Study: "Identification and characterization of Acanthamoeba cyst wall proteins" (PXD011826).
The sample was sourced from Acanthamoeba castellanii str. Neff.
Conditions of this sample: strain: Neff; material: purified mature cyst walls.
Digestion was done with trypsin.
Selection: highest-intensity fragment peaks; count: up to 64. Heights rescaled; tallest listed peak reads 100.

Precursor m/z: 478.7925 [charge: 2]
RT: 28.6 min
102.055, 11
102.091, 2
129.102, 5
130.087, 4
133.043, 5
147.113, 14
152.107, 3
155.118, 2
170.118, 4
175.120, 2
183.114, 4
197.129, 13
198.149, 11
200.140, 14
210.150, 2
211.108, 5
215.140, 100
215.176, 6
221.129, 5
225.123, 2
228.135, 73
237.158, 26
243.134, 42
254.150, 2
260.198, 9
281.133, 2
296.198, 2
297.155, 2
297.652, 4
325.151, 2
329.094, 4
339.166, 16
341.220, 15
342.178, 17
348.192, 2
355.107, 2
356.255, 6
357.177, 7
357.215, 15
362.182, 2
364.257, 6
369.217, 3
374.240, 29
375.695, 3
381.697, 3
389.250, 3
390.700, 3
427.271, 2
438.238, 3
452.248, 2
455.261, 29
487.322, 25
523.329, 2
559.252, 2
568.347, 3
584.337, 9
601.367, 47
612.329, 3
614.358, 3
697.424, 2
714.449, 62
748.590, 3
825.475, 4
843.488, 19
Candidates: {"LEININIK": "possible", "LEINLNIK": "possible"}
Precursor neutral mass: 955.570 Da
Marked peaks, assuming the first: 215.14 = a2, 228.14 = internal IN, 714.45 = y6, 601.37 = y5, 243.13 = b2, 374.24 = y3, 455.26 = internal ININ, 487.32 = y4, 843.49 = y7, 342.18 = internal NIN, 339.17 = internal EIN-H2O, 357.22 = y3-NH3, 341.22 = internal INI, 200.14 = internal IN-CO, 147.11 = y1, 102.06 = Imm-E, 260.20 = y2, 584.34 = y5-NH3, 357.18 = internal EIN, 129.10 = y1-H2O, 130.09 = y1-NH3, 825.48 = y7-H2O, 697.42 = y6-NH3, 452.25 = b4-H2O, 225.12 = b2-H2O